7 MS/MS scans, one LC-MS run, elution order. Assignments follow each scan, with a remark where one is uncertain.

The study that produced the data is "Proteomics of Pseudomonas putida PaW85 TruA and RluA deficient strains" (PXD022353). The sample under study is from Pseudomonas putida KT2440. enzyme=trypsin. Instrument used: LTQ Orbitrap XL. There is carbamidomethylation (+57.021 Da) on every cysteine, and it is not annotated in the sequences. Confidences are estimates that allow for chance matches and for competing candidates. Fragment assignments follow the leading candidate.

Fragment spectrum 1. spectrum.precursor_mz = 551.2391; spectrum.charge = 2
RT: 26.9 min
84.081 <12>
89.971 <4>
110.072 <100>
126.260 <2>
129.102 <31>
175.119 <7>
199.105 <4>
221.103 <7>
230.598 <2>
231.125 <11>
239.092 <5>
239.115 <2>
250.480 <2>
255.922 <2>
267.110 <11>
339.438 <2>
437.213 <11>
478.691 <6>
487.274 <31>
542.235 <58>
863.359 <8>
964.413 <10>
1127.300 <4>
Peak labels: 110.072 is imm H, 542.235 is prec-H2O^2, 964.413 is y(9), 863.359 is y(8), 175.119 is y(1), 221.103 is b(2)-H2O, 239.115 is b(2)
Sequences that fit:
* HTEGDMQGAR | 60%

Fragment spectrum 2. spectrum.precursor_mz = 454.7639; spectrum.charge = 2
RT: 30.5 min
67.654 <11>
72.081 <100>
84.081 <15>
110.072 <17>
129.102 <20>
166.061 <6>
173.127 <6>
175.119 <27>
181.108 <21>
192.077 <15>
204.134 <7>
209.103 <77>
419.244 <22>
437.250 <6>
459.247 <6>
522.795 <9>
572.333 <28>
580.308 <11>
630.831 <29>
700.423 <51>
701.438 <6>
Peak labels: 209.103 is b(2), 700.423 is y(5), 572.333 is y(4), 175.119 is y(1), 419.244 is y(6)^2, 181.108 is a(2), 110.072 is imm H, 84.081 is imm K-NH3, 459.247 is y(3)
Sequences that fit:
* AHKLFHR | 95%
From protein: Protein translocase subunit SecA (secA, Q88N69)
Species: Pseudomonas putida

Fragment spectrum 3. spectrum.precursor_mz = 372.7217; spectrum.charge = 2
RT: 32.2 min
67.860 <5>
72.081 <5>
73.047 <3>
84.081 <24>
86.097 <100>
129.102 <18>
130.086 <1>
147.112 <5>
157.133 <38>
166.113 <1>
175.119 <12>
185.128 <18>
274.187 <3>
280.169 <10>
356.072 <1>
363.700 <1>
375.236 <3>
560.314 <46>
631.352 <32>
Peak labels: 86.097 is imm L/I, 560.314 is y(5), 157.133 is a(2), 631.352 is y(6), 185.128 is b(2), 175.119 is y(1), 72.081 is imm V, 375.236 is y(3), 274.187 is y(2)
Sequences that fit:
* LAGQTVR | 60%
* IAGQTVR | 25%

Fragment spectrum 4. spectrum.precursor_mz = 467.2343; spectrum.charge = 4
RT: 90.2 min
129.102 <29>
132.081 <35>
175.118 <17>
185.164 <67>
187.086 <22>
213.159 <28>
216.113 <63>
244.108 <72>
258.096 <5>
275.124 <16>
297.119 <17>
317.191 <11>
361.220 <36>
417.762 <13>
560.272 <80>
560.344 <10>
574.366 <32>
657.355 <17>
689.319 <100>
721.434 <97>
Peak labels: -
Sequences that fit: unassigned

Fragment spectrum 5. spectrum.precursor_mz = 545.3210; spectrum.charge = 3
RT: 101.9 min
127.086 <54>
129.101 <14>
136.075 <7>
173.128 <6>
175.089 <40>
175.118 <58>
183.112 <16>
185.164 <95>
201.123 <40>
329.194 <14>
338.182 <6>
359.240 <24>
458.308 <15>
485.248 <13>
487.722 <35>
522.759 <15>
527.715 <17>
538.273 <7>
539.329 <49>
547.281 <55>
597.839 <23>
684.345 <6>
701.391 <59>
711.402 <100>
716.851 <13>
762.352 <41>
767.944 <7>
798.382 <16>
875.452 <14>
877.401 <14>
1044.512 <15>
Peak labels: 711.402 is y(13)^2, 185.164 is a(2), 175.118 is y(1), 539.329 is y(5), 597.839 is y(10)^2, 329.194 is y(3), 136.075 is imm Y, 767.944 is y(14)^2
Sequences that fit:
* VLGAVHNLYKPLPGR | 90%
From protein: guanosine-3',5'-bis(diphosphate) 3'-diphosphatase (spoT, Q88C81)
Species: Pseudomonas putida

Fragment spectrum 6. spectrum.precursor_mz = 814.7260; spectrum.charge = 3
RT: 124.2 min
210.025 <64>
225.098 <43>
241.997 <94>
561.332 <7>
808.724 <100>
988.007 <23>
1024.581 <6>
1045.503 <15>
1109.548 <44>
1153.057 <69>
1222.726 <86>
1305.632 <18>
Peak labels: 808.724 is prec-H2O^3, 1153.057 is y(21)^2, 1109.548 is y(20)^2, 225.098 is b(2), 988.007 is y(18)^2, 1045.503 is y(19)^2, 561.332 is y(5)
Sequences that fit:
* HSQDSMQIANQAGERLDSVTVR | 60%

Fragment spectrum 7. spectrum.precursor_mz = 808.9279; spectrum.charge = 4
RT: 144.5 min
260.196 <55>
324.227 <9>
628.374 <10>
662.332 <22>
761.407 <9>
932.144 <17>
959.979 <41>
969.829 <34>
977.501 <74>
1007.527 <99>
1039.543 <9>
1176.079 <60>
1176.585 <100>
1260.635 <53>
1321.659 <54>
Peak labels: -
Sequences that fit: unidentified